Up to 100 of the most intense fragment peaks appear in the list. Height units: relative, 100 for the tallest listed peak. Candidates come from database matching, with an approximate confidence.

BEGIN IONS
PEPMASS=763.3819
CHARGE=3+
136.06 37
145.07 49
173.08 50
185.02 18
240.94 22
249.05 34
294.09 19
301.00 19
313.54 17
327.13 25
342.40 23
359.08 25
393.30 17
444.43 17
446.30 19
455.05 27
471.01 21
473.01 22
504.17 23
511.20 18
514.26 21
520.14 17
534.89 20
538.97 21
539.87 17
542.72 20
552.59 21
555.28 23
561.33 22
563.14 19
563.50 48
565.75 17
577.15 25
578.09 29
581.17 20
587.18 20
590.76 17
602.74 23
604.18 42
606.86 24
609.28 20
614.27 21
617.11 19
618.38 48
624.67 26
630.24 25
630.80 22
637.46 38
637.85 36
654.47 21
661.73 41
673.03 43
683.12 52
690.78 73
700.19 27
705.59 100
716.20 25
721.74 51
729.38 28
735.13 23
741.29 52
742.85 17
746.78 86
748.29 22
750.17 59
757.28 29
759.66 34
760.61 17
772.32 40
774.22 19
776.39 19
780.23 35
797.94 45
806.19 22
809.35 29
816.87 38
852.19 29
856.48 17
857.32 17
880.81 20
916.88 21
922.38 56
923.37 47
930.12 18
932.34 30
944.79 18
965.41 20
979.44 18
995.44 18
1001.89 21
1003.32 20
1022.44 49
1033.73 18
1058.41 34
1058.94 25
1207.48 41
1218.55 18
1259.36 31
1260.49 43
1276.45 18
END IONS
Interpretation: TALDSLAGHYSSYPNRPVPDK
Chance of being right: 99%
Matched intensity: 16%
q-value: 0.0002
Protein: Photosystem II lipoprotein Psb27 (psb27, Q114S4)
Location: 91-111
Taxon: Trichodesmium erythraeum
Measured neutral mass: 2287.124 Da
Fragment annotation: y8 at 922.38; b2 at 173.08; a2 at 145.07; y15(3+) at 563.50; immonium Y at 136.06; y19(2+) at 1058.41; y14(2+) at 809.35; b8 at 729.38; y3 at 359.08; y5 at 555.28; y11(2+) at 630.80; y18(2+) at 1001.89; y10(2+) at 587.18; b18(2+) at 965.41; y17(2+) at 944.79

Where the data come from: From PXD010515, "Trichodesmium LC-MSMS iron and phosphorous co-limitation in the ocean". Biological source: Trichodesmium erythraeum IMS101. Digest: trypsin. MS used: Orbitrap Fusion. Fragment tolerance: 0.5 m/z.